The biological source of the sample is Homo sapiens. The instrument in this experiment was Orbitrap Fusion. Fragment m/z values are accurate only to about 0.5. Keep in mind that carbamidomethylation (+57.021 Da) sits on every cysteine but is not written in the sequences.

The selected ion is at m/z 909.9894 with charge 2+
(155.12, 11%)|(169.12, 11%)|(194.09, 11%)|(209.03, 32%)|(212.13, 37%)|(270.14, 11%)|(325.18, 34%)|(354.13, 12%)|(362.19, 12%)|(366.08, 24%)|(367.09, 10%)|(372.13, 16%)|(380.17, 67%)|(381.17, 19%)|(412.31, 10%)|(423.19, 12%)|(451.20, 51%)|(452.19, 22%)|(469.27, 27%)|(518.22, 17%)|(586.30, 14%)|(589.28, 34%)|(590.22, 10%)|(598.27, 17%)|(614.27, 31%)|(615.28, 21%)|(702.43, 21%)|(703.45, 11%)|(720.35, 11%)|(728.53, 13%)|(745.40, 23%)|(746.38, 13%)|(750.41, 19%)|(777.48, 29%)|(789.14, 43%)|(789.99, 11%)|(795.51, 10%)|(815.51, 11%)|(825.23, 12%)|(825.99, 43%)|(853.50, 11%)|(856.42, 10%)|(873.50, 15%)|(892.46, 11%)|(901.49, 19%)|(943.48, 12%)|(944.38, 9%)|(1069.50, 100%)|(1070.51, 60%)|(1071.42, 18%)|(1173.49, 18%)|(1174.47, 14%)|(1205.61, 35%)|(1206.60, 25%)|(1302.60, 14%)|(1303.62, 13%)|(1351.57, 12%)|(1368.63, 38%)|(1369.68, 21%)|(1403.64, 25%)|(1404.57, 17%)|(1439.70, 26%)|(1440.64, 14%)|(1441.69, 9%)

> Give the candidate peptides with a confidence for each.
LEHAYK(+8.01)PVQFEGSLGK(+8.01), 0.99

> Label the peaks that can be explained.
[(155.12, "y1"), (212.13, "y2"), (325.18, "y3"), (412.31, "y4"), (469.27, "y5"), (598.27, "y6"), (745.40, "y7"), (873.50, "y8"), (1069.50, "y10"), (1205.61, "y11"), (1368.63, "y12"), (1439.70, "y13"), (720.35, "y13 2+"), (789.14, "y14 2+"), (853.50, "y15 2+"), (380.17, "b3"), (451.20, "b4"), (614.27, "b5"), (750.41, "b6"), (194.09, "y2-H2O"), (856.42, "y8-NH3"), (362.19, "b3-H2O"), (423.19, "a4"), (586.30, "a5"), (381.17, "b3 M+1"), (746.38, "y7 M+1"), (1070.51, "y10 M+1"), (1206.60, "y11 M+1"), (1369.68, "y12 M+1"), (1440.64, "y13 M+1")]

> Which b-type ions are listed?
b3, b4, b5 and b6.